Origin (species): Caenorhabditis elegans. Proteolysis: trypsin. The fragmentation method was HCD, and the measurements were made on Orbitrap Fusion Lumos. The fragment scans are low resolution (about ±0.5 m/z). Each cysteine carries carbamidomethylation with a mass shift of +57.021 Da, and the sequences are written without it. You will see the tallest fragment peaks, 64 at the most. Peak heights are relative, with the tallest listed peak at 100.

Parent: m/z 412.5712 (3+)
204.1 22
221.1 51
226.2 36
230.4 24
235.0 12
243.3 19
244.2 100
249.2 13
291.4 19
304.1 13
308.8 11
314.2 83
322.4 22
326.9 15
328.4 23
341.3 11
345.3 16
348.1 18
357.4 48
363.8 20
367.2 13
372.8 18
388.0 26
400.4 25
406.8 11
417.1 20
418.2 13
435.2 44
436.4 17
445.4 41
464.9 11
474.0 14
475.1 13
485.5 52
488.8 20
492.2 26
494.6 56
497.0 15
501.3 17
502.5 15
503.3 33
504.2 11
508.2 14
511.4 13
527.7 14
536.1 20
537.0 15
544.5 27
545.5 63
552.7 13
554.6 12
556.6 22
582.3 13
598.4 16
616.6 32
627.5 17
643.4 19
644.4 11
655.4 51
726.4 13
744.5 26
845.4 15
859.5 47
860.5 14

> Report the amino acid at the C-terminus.
That is lysine (K).

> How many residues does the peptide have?
Its length is 11 residues.

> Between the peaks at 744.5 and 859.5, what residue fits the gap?
The two peaks differ by 115.0; this matches aspartate (D), residue mass 115.0.

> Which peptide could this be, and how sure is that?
{"FTKDTSAKLPK": "99%"}

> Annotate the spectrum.
221.1 a2; 226.2 y2-H2O; 244.2 y2; 322.4 y6 2+; 357.4 y3; 372.8 y7 2+; 406.8 parent-H2O 3+; 485.5 y4 or y9-H2O 2+; 492.2 b4; 494.6 y9 2+; 497.0 b9 2+; 545.5 b10 2+; 643.4 y6; 744.5 y7; 859.5 y8; 860.5 y8 13C